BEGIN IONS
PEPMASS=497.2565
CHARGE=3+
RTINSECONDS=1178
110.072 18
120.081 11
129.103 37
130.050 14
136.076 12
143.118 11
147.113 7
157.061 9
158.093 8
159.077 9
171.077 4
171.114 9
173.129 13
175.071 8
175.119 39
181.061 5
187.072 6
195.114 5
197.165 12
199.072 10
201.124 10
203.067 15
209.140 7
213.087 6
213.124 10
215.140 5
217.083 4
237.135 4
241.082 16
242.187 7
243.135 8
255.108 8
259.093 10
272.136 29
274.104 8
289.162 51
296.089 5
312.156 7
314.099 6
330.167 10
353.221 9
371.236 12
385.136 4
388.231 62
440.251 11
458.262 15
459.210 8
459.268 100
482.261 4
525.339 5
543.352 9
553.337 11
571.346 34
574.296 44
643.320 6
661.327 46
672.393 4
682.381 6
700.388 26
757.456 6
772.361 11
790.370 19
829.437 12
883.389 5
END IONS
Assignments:
y4+: 459.27
y3+: 388.23
y2+: 289.16
y6+: 661.33
y5+: 574.30
y1+: 175.12
b5+: 571.35
y2-NH3+: 272.14
b6+: 700.39
y7+: 790.37
int. EE-H2O: 241.08
int. SD: 203.07
b4+: 458.26
int. SL-CO: 173.13
b7+: 829.44
y7-H2O+: 772.36
b4-H2O+: 440.25
int. AV-CO: 143.12
b5-H2O+: 553.34
int. EE: 259.09
int. LES: 330.17
int. SL: 201.12
int. ES-H2O: 199.07
b3-H2O+: 353.22
a5+: 543.35
int. DA-CO: 159.08
int. AV: 171.11
int. SD-CO: 175.07
y1-NH3+: 158.09
int. ESLE: 459.21
int. LE: 243.14
int. SDA: 274.10
int. LES-H2O: 312.16
b2+: 242.19
b6-H2O+: 682.38
y6-H2O+: 643.32
int. DA: 187.07
int. LE-CO: 215.14
int. ES: 217.08
a6+: 672.39
Leading candidate: KLESLEESDAVNR 0.99
Modifications: none; Elemental formula: C61H104N18O25; Mass error: +3.8 ppm; Bond coverage: 10 of 12; From protein: Juvenile hormone binding protein (Q94607); Measured neutral mass: 1488.748 Da; Stretches of unproven order: K1-L2, E3-S4

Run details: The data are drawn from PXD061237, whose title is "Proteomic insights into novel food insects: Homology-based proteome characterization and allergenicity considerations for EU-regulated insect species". Conditions of this sample: material: dried whole insect powder. Proteolysis: trypsin. Analysis was carried out on Q Exactive HF.